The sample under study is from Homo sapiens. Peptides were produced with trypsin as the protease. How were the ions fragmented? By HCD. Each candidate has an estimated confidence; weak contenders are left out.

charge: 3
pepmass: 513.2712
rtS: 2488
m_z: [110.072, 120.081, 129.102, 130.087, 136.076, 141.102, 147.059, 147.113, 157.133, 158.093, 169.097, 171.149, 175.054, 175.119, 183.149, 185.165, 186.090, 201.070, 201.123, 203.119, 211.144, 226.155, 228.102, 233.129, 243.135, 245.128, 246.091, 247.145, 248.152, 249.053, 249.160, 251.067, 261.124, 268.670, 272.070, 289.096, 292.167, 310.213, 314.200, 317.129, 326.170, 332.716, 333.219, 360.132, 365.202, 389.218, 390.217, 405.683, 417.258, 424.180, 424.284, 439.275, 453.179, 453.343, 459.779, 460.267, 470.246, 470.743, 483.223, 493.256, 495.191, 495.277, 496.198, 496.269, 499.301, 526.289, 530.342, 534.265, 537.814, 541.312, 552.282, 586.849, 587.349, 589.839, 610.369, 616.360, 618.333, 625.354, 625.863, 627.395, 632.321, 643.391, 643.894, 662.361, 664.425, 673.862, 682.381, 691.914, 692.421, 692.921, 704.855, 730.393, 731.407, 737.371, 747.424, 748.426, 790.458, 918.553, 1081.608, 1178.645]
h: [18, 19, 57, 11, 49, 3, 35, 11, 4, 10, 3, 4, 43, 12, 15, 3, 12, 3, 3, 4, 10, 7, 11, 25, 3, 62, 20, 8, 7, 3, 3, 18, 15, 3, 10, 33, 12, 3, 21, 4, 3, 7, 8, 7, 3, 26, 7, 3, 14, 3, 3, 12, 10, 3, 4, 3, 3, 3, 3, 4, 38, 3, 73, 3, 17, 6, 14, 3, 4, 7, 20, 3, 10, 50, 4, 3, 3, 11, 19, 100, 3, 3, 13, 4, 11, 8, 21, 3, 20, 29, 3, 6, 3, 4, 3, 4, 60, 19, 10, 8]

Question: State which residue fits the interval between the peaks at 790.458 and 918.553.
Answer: The distance between the peaks is 128.095, which fits the residue mass of lysine (K), 128.095.

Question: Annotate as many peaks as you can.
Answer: 147.113 is y1 +K, 417.258 is y3 +NR, 530.342 is y4 +L, 627.395 is y5 +P, 314.200 is y5^2, 790.458 is y6 +Y, 918.553 is y7 +K, 459.779 is y7^2, 1081.608 is y8 +Y, 541.312 is y8^2, 589.839 is y9^2 +P, 625.354 is y10^2 +A, 682.381 is y11^2 +N, 175.054 is b1 +[Carbamyl]-M, 289.096 is b2 +N, 360.132 is b3 +A, 129.102 is y1-H2O, 130.087 is y1-NH3, 610.369 is y5-NH3, 673.862 is y11-NH3^2, 272.070 is b2-NH3, 147.059 is a1, 141.102 is int AP-CO, 169.097 is int AP, 183.149 is int PL-CO, 211.144 is int PL, 233.129 is int PY-CO, 261.124 is int PY, 292.167 is int YK, 389.218 is int PYK, 552.282 is int PYKY, 136.076 is immonium Y

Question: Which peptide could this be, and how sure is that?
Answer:
1. [Carbamyl]-MNAPYKYPLNRK	99%

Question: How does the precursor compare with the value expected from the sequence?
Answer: The expected m/z is 513.2696, making the error +3.0 ppm.